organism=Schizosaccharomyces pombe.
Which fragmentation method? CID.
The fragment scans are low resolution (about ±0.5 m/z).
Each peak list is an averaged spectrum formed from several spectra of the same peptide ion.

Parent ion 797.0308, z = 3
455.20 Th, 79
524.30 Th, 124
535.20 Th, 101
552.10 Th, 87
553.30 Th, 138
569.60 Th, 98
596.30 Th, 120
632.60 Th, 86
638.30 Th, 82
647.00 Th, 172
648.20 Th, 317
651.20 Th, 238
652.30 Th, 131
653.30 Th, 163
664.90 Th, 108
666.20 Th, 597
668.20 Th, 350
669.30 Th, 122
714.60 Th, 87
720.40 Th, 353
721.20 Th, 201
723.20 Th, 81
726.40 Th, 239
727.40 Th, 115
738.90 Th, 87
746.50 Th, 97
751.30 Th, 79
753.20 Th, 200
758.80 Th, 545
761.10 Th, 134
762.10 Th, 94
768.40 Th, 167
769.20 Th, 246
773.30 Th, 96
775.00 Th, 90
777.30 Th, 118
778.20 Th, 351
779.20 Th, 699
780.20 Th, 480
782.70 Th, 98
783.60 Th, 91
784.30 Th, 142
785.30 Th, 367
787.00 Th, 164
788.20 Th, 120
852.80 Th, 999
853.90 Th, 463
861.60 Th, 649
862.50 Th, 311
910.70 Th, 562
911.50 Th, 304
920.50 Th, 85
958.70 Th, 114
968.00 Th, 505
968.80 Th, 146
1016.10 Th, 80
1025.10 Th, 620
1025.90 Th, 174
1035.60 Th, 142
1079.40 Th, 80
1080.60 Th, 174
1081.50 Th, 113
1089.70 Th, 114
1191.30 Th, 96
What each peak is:
| m/z | ion |
|---|---|
| 861.60 | y14(2+) |
| 1025.10 | y17(2+) |
| 910.70 | y15(2+) |
| 758.80 | y19(3+) |
| 968.00 | y16(2+) |
| 720.40 | y11(2+) |
| 668.20 | b6 |
| 769.20 | y12(2+) |
| 726.40 | b14-H2O(2+) or y18(3+) |
| 651.20 | b6-NH3 |
| 647.00 | y10(2+) |
| 1035.60 | y7 |
| 524.30 | y3 |
| 669.30 | b6 M+1 |
| 596.30 | y9(2+) |
| 920.50 | y6 |
| 1079.40 | b10-H2O |
| 1016.10 | y17-H2O(2+) |
| 455.20 | b4 |
Peptide call: DPQNNVQGPFTGVDMHQWYR - 0.99
Modified residues: none; Theoretical neutral mass: 2388.0706 Da; Cleavages seen: 12 of 19; Protein: GYF domain-containing protein mpd2 (mpd2, O36025); Location: 393-412; Protein's organism: Schizosaccharomyces pombe; Stretches of unproven order: P2-Q3, Q7-G8, G12-V13, M15-Q17, W18-R20